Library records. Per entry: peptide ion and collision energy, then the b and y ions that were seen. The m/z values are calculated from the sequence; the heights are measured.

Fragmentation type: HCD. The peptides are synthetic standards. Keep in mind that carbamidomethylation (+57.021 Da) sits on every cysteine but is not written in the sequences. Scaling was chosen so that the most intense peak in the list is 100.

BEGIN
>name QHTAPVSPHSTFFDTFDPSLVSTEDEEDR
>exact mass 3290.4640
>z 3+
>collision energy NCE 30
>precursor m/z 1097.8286
175.1190:15 [y1]
266.1248:25 [b2]
290.1459:7 [y2]
332.1327:9 [y5^2]
367.1725:8 [b3]
419.1885:5 [y3]
438.2096:5 [b4]
548.2311:18 [y4]
634.3307:2 [b6]
645.8149:2 [b12^2]
663.2580:9 [y5]
688.8124:12 [y12^2]
792.3006:6 [y6]
827.3864:2 [b15^2]
893.3483:17 [y7]
958.4341:5 [b17^2]
980.3803:71 [y8]
1079.4487:48 [y9]
1192.5328:14 [y10]
1279.5648:14 [y11]
1286.0615:4 [y22^2]
1376.6176:100 [y12]
1427.6382:6 [y25^2]
1491.6445:17 [y13]
1513.6805:2 [y27^2]
1638.7129:2 [y14]
1739.7606:2 [y15]
END

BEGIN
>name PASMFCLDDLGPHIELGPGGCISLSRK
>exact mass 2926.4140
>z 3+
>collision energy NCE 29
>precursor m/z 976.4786
147.1128:2 [y1]
169.0972:59 [b2]
256.1292:69 [b3]
303.2139:3 [y2]
387.1697:33 [b4]
390.2459:5 [y3]
503.3300:3 [y4]
534.2381:27 [b5]
537.7899:17 [y10^2]
566.3006:16 [y11^2]
590.3621:13 [y5]
622.8427:12 [y12^2]
687.3639:12 [y13^2]
694.2687:12 [b6]
703.4461:3 [y6]
721.3156:37 [b13^2]
743.9059:9 [y14^2]
777.8576:14 [b14^2]
807.3528:8 [b7]
812.4354:5 [y15^2]
842.3789:44 [b15^2]
860.9618:24 [y16^2]
863.4767:4 [y7]
889.4725:52 [y17^2]
898.9210:19 [b16^2]
922.3798:15 [b8]
927.4317:16 [b17^2]
946.0145:86 [y18^2]
1003.5280:52 [y19^2]
1037.4067:27 [b9]
1061.0415:54 [y20^2]
1074.5724:39 [y10]
1117.5835:47 [y21^2]
1131.5939:56 [y11]
1150.4907:8 [b10]
1197.5989:96 [y22^2]
1244.6780:24 [y12]
1269.5950:6 [b24^2]
1271.1331:100 [y23^2]
1336.6533:30 [y24^2]
1373.7206:35 [y13]
1380.1693:82 [y25^2]
1486.8046:10 [y14]
1554.7080:3 [b14]
1720.9163:4 [y16]
END

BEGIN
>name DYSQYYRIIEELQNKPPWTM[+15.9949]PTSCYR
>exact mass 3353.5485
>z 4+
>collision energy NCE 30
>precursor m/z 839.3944
175.1190:9 [y1]
279.0975:30 [b2]
366.1296:9 [b3]
392.1763:19 [y6^2]
465.6940:7 [y7^2]
488.7116:13 [b7^2]
545.2536:4 [b8^2]
585.2449:12 [y4]
657.7839:2 [y10^2]
666.3170:7 [b10^2]
675.3170:9 [y16^3]
686.2927:9 [y5]
706.3103:55 [y11^2]
730.8383:7 [b11^2]
770.3578:11 [y12^2]
783.3454:100 [y6]
787.3803:2 [b12^2]
827.3793:13 [y13^2]
891.4085:15 [y14^2]
930.3808:8 [y7]
947.9506:3 [y15^2]
954.4631:10 [y22^3]
976.4159:18 [b7]
1012.4719:10 [y16^2]
1031.4285:7 [y8]
1076.9932:7 [y17^2]
1089.5000:24 [b8]
1202.5841:14 [b9]
1314.5605:7 [y10]
1331.6266:9 [b10]
1411.6133:24 [y11]
1460.6692:15 [b11]
END

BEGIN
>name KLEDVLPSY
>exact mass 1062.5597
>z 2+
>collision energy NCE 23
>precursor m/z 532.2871
182.0812:20 [y1]
242.1863:1 [b2]
269.1132:7 [y2]
349.7078:1 [b6^2]
366.1660:80 [y3]
371.2289:2 [b3]
398.2342:4 [b7^2]
441.7502:2 [b8^2]
479.2500:12 [y4]
486.2558:2 [b4]
585.3243:15 [b5]
693.3454:1 [y6]
698.4083:100 [b6]
795.4611:3 [b7]
882.4931:22 [b8]
END

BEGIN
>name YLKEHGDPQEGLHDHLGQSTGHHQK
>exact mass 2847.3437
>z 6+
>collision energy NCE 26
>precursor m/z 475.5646
147.1128:11 [y1]
206.6188:13 [y3^2]
275.1483:3 [y4^2]
275.1714:7 [y2]
277.1547:14 [b2]
303.6590:3 [y5^2]
327.1617:2 [y9^3]
336.1792:8 [b5^2]
354.1828:3 [y6^2]
364.6899:2 [b6^2]
364.8564:20 [y10^3]
397.6988:20 [y7^2]
399.8560:3 [b10^3]
410.5427:4 [y11^3]
412.2303:20 [y3]
422.2034:66 [b7^2]
448.8849:11 [y12^3]
456.5579:1 [b12^3]
461.7281:13 [y8^2]
470.7298:74 [b8^2]
490.2389:75 [y9^2]
494.5713:54 [y13^3]
502.2442:100 [b13^3]
532.2659:22 [y14^3]
534.7591:35 [b9^2]
546.7809:14 [y10^2]
549.2892:5 [y4]
551.2731:53 [y15^3]
586.2728:40 [b15^3]
594.2873:39 [y16^3]
599.2804:16 [b10^2]
606.3107:9 [y5]
615.3104:7 [y11^2]
627.7911:16 [b11^2]
636.9735:4 [y17^3]
669.3244:16 [y18^3]
672.8238:6 [y12^2]
707.3583:4 [y6]
794.3904:9 [y7]
810.3761:6 [b14^2]
843.3995:16 [b7]
END

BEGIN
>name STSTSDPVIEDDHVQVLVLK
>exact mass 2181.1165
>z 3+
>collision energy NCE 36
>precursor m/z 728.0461
147.1128:71 [y1]
189.0870:100 [b2]
260.1969:68 [y2]
276.1190:5 [b3]
359.2653:27 [y3]
468.3055:6 [y8^2]
472.3493:17 [y4]
525.8190:5 [y9^2]
571.4178:10 [y5]
583.3324:8 [y10^2]
647.8537:11 [y11^2]
699.4763:24 [y6]
704.3958:37 [y12^2]
753.9299:11 [y13^2]
798.5447:16 [y7]
802.4564:35 [y14^2]
806.3603:18 [b15^2]
935.6036:14 [y8]
1165.6576:15 [y10]
1294.7002:25 [y11]
1407.7842:21 [y12]
END